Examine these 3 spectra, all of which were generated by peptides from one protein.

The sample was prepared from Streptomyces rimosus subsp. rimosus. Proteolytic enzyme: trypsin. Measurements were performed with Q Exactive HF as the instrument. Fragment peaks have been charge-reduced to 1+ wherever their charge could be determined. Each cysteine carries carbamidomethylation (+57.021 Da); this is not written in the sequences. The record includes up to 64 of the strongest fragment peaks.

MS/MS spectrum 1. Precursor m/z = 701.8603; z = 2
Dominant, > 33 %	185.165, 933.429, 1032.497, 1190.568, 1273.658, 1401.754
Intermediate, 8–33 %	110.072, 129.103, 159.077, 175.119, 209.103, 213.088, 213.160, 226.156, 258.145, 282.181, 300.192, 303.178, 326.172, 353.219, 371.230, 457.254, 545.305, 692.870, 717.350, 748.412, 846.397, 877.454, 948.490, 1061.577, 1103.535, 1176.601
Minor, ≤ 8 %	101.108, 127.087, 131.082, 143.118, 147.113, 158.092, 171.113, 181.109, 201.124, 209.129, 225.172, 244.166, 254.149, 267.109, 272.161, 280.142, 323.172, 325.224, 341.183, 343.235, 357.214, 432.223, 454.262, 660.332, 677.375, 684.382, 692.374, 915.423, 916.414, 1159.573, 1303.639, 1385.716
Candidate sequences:
- VLSAVSEGDLEQR: 0.99
What each peak is:
  175.119 y(1)
  303.178 y(2)
  432.223 y(3)
  545.305 y(4)
  660.332 y(5)
  717.350 y(6)
  846.397 y(7)
  933.429 y(8)
  1032.497 y(9)
  1103.535 y(10)
  1190.568 y(11)
  213.160 b(2)
  300.192 b(3)
  371.230 b(4)
  158.092 y(1)-NH3
  915.423 y(8)-H2O
  282.181 b(3)-H2O
  353.219 b(4)-H2O
  185.165 a(2)
  343.235 a(4)
  131.082 internal-SA-CO
  143.118 internal-AV-CO
  159.077 internal-SA
  171.113 internal-AV
  201.124 internal-LS
  254.149 internal-LSA-H2O
  258.145 internal-SAV
  272.161 internal-LSA

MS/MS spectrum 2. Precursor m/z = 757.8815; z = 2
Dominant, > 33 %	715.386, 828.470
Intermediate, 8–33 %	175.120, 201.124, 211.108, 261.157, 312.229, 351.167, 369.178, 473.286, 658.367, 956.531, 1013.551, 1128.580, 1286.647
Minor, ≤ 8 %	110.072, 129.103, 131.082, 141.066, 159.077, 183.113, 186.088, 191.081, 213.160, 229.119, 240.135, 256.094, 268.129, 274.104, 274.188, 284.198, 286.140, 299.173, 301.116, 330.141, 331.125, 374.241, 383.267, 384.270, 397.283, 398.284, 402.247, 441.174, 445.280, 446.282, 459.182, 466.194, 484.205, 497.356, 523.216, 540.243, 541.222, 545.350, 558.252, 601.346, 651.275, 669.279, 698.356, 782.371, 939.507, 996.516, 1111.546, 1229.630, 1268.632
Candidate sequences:
- EVGTDGQLGGQAQVR: 0.99
What each peak is:
  175.120 y(1)
  274.188 y(2)
  402.247 y(3)
  473.286 y(4)
  601.346 y(5)
  658.367 y(6)
  715.386 y(7)
  828.470 y(8)
  956.531 y(9)
  1013.551 y(10)
  1128.580 y(11)
  1229.630 y(12)
  1286.647 y(13)
  229.119 b(2)
  286.140 b(3)
  698.356 y(7)-NH3
  939.507 y(9)-NH3
  1111.546 y(11)-NH3
  1268.632 y(13)-H2O
  211.108 b(2)-H2O
  268.129 b(3)-H2O
  369.178 b(4)-H2O
  484.205 b(5)-H2O
  541.222 b(6)-H2O
  782.371 b(8)-H2O
  201.124 a(2)
  131.082 internal-GT-CO
  141.066 internal-GT-H2O
  159.077 internal-GT
  186.088 internal-GQ
  256.094 internal-GTD-H2O
  274.104 internal-GTD
  299.173 internal-GQL
  301.116 internal-DGQ
  331.125 internal-GTDG

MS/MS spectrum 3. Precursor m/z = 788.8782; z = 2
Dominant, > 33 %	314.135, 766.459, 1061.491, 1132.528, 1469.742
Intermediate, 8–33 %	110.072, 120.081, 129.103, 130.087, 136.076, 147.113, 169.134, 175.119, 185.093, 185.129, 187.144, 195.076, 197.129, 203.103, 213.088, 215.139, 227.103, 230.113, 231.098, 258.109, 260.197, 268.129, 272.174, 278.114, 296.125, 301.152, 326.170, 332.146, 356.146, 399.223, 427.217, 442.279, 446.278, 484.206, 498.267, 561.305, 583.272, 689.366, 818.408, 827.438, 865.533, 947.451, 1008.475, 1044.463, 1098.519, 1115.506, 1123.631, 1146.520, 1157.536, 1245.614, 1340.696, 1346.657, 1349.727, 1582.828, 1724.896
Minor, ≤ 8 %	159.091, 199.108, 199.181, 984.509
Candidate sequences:
- ETTLANEEQDWLK: 0.99
What each peak is:
  147.113 y(1)
  260.197 y(2)
  446.278 y(3)
  561.305 y(4)
  689.366 y(5)
  818.408 y(6)
  947.451 y(7)
  1061.491 y(8)
  1132.528 y(9)
  1245.614 y(10)
  1346.657 y(11)
  231.098 b(2)
  332.146 b(3)
  129.103 y(1)-H2O
  130.087 y(1)-NH3
  1044.463 y(8)-NH3
  1115.506 y(9)-NH3
  213.088 b(2)-H2O
  314.135 b(3)-H2O
  427.217 b(4)-H2O
  203.103 a(2)
  159.091 immonium W

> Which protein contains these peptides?
histidine kinase (rcsC, A0ABY3YXY5).